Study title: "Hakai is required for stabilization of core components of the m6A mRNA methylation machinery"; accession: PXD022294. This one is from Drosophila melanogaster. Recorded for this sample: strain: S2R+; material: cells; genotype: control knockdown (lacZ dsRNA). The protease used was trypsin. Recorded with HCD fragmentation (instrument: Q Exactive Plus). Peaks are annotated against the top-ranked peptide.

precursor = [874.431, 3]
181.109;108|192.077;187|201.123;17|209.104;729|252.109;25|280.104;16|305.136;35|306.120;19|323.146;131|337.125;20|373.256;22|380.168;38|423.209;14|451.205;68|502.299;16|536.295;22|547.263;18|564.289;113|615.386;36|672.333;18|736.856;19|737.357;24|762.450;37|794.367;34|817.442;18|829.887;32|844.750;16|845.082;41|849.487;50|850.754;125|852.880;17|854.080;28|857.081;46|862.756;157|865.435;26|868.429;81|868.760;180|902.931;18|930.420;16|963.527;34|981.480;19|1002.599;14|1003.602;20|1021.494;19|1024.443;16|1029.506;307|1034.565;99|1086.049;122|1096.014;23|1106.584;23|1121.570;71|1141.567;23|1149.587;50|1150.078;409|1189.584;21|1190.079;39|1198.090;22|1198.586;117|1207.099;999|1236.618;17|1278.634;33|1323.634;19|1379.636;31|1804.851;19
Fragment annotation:
y3 +VVR: 373.26
y4 +E: 502.30
y5 +L: 615.39
y6 +F: 762.45
y7 +S: 849.49
y8 +N: 963.53
y9 +A: 1034.57
y10 +D: 1149.59
y11 +E: 1278.63
y15: 1804.85
y15(2+): 902.93
y17(2+) +PR: 1029.51
y18(2+) +L: 1086.05
y19(2+) +A: 1121.57
y20(2+) +G: 1150.08
y21(2+) +N: 1207.10
y22(3+) +H: 850.75
b2 +AH: 209.10
b3 +N: 323.15
b4 +G: 380.17
b5 +A: 451.21
b6 +L: 564.29
b8 +PR: 817.44
b12(2+): 672.33
b13(2+) +E: 736.86
b14(2+) +D: 794.37
b15(2+) +A: 829.89
b17(2+) +NS: 930.42
y20-NH3(2+): 1141.57
y21-H2O(2+): 1198.09
y21-NH3(2+): 1198.59
b3-H2O: 305.14
b3-NH3: 306.12
b6-NH3: 547.26
a2: 181.11
a5: 423.21
a6: 536.30
precursor-H2O(3+): 868.43
precursor-NH3(3+): 868.76
int. HN: 252.11
b13(2+) iso1: 737.36
Leading candidate: AHNGALPRPWNEEDANSFLEVVR
Confidence in the match: firm, 99%
Formula: C115H173N35O36; Explained intensity: 84%; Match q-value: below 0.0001